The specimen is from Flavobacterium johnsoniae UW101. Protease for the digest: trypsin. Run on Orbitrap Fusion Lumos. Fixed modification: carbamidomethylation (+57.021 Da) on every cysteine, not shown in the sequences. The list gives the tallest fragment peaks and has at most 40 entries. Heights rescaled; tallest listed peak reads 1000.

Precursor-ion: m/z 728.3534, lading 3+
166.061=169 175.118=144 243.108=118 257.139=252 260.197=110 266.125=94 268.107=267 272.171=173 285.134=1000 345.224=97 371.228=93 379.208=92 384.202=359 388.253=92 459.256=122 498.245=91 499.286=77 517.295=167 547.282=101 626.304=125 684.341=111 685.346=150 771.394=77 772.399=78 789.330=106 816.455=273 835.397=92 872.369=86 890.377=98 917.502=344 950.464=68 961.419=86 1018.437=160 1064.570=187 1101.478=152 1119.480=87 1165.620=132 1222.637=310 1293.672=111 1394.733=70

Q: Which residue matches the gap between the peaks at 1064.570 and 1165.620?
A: Measured gap 101.050 versus residue mass 101.048: a match to threonine (T).

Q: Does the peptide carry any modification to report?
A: Yes, record dioxidation on M6.

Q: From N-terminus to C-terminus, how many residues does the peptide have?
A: 19 residues long.

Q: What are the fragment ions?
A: 260.20 = y(2) +LK, 388.25 = y(3) +Q, 517.30 = y(4) +E, 816.46 = y(7) +GNK, 917.50 = y(8) +T, 459.26 = y(8)++, 1064.57 = y(9) +F, 1165.62 = y(10) +T, 1222.64 = y(11) +G, 1293.67 = y(12) +A, 1394.73 = y(13) +T, 285.13 = b(2) +FH, 384.20 = b(3) +V, 498.25 = b(4) +N, 626.30 = b(5) +Q, 789.33 = b(6) +M(+31.99), 890.38 = b(7) +T, 961.42 = b(8) +A, 1018.44 = b(9) +G, 1119.48 = b(10) +T, 371.23 = y(3)-NH3, 499.29 = y(4)-H2O, 872.37 = b(7)-H2O, 1101.48 = b(10)-H2O, 257.14 = a(2), 243.11 = int. NQ

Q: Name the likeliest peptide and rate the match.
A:
  FHVNQM(+31.99)TAGTFTGNKEQLK: 90%

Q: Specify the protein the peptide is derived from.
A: Luciferase-like monooxygenase (Fjoh_1983, A5FIF4), residues 273 to 291.